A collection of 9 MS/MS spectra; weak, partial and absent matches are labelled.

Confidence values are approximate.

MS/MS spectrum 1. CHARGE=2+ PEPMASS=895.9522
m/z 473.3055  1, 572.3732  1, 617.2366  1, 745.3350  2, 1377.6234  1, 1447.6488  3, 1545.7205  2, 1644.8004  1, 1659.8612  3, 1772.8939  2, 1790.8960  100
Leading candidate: MPLC(+57.02)DKC(+57.02)GSGIVGAVVK (prob. 0.90)
Chemical formula: C75H131N21O23S3; From protein: PDZ and LIM domain protein 3 (Pdlim3, O70209)
Ions assigned: 1790.8960: prec | 1659.8612: y16 | 1545.7205: b15 | 745.3350: b6 | 473.3055: y5 | 617.2366: b5 | 1644.8004: b16 | 572.3732: y6

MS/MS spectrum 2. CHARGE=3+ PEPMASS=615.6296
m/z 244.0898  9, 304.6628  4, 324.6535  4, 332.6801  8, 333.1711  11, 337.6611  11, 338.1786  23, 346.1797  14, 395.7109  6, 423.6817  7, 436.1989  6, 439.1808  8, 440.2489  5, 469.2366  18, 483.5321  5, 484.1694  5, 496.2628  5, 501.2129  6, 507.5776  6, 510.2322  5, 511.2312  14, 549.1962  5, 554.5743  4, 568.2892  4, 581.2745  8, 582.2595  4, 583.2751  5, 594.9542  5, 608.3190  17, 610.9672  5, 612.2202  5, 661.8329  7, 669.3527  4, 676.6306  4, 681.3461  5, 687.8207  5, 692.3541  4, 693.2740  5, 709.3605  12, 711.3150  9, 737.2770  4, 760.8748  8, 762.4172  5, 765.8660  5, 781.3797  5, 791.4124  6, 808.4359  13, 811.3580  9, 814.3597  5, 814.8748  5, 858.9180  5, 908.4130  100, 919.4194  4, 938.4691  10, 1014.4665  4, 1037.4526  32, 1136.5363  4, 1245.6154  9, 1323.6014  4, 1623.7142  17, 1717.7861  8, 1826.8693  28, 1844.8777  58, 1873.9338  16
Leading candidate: KADGVHTVEPTEAGDYR (prob. 0.99)
Chemical formula: C78H121N23O29; From protein: Transmembrane emp24 domain-containing protein 1 (Tmed1, Q3V009)
Ions assigned: 908.4130: y8 | 1844.8777: prec | 1037.4526: y9 | 338.1786: y2 | 469.2366: b9++ | 608.3190: b6 | 346.1797: b7-H2O++ | 808.4359: b8 | 709.3605: b7 | 811.3580: y7 | 581.2745: y5 | 791.4124: b8-NH3 | 395.7109: b8-H2O++ | 814.8748: y15-NH3++ | 510.2322: y4 | 687.8207: y12++ | 765.8660: y14++ | 693.2740: y6-NH3 | 814.3597: y15-H2O++ | 1136.5363: y10 | 304.6628: b6++ | 568.2892: b11++

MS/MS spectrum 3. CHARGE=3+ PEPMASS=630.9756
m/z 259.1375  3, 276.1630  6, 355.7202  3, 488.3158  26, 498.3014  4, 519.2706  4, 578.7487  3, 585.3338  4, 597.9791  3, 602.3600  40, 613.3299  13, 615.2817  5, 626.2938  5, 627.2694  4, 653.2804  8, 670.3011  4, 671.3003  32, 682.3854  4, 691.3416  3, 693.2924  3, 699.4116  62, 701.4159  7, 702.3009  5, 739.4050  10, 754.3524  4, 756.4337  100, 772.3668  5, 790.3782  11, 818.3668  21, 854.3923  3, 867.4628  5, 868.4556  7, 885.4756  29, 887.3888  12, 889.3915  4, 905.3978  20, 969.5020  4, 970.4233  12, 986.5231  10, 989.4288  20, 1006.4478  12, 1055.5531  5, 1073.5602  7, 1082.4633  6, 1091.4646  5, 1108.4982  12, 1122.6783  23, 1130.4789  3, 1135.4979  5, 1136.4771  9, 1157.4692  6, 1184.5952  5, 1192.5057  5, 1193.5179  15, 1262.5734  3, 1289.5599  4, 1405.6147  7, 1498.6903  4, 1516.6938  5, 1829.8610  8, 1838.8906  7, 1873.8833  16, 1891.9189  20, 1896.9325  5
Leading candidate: no peptide assigned

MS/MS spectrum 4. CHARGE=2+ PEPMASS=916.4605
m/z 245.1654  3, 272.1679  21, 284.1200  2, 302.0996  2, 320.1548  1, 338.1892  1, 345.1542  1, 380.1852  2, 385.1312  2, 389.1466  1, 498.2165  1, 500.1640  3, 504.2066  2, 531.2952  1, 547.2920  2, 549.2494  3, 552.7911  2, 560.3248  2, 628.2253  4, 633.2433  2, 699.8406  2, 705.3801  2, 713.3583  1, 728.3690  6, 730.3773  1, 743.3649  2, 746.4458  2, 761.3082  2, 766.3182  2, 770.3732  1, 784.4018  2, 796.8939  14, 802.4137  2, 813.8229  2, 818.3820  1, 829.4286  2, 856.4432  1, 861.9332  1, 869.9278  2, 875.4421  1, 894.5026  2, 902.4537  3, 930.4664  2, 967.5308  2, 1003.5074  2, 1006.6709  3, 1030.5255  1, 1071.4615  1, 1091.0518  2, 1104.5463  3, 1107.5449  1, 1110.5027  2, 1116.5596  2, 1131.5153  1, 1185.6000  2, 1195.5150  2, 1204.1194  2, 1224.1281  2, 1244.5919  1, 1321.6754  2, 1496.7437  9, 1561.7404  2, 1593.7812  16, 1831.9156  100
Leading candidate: no confident match

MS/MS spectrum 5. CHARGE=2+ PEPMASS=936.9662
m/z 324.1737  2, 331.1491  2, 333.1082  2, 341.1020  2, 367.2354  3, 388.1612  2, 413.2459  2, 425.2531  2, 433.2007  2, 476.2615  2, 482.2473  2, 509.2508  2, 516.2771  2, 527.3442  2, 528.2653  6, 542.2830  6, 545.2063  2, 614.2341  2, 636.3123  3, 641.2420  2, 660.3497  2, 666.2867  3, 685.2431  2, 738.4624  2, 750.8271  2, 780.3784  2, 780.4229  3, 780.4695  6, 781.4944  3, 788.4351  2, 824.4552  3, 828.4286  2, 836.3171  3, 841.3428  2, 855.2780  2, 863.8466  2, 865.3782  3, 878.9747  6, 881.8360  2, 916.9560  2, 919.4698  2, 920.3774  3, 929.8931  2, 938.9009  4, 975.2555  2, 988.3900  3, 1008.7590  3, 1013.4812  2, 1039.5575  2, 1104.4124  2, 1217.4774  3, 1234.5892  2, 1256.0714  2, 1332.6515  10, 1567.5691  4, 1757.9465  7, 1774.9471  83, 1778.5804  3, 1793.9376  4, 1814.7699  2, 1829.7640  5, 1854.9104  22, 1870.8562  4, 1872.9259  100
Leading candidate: not identified

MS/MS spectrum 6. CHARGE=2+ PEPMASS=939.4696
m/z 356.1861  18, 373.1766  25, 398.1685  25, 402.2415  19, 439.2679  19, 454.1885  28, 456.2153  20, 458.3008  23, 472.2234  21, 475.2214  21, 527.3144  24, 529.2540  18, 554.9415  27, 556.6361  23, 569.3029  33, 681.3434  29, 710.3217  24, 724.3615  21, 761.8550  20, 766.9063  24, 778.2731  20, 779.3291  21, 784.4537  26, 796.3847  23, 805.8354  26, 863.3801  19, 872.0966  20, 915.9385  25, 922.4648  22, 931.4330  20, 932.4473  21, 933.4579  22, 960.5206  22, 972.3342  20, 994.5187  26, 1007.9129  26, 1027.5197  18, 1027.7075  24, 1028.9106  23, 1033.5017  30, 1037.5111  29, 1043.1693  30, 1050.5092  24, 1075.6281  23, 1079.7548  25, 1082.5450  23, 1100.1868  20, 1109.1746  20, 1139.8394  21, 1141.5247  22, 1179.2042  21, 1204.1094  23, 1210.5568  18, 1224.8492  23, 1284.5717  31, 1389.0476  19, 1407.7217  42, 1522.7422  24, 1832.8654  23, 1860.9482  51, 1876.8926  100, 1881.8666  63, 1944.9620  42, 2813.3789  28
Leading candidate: AIM(+15.99)ELDRSTGYHLNNK (prob. 0.30)
Ions assigned: 1033.5017: b9 | 933.4579: b8 isotope | 932.4473: b8

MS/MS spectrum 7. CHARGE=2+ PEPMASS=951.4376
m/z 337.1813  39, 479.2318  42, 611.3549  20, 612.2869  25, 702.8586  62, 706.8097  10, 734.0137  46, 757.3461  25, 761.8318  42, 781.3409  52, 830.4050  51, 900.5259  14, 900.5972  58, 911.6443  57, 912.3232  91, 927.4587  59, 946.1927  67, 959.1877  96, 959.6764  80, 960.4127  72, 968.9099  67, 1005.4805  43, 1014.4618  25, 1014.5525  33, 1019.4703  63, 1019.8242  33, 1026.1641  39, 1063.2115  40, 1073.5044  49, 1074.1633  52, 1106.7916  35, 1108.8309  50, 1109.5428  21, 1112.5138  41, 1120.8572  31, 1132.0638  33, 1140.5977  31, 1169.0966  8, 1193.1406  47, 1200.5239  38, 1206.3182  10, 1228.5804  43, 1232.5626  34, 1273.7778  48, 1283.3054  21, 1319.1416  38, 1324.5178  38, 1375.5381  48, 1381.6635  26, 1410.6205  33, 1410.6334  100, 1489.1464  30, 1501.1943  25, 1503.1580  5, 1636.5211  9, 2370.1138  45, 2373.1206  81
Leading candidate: not identified

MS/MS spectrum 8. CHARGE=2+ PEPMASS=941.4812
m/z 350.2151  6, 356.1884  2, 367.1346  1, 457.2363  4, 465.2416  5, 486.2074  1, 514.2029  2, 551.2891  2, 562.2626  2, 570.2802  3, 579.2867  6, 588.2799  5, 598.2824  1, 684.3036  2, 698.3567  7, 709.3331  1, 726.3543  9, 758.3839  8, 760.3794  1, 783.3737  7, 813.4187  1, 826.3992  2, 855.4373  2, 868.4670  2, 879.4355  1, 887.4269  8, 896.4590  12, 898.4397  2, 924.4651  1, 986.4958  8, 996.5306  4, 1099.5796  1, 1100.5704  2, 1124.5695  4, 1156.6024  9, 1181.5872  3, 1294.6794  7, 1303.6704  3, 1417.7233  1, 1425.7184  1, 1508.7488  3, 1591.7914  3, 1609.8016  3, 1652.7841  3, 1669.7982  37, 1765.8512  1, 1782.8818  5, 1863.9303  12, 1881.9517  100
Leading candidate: unidentified

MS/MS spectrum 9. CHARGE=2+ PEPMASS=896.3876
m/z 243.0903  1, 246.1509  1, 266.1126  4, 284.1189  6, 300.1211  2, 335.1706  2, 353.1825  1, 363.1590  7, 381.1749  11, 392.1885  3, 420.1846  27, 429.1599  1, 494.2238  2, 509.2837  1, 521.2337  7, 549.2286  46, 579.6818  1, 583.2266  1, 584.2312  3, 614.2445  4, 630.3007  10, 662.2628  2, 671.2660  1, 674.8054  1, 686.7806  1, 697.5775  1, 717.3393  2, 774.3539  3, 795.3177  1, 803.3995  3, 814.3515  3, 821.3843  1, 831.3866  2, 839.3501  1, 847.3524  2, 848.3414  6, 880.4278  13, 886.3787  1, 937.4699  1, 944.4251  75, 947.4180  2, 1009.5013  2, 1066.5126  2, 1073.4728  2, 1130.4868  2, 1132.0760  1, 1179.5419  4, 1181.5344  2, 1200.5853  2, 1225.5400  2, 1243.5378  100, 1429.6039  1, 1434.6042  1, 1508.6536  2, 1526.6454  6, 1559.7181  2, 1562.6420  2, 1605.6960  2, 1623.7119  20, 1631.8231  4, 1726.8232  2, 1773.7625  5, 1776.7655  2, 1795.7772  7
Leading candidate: unknown

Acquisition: The sample was obtained from Mus musculus. Peptides were produced with trypsin as the protease. Data were collected on timsTOF Pro. Peaks come from MaxQuant's processed lists, in which most multiply charged fragments are given as 1+.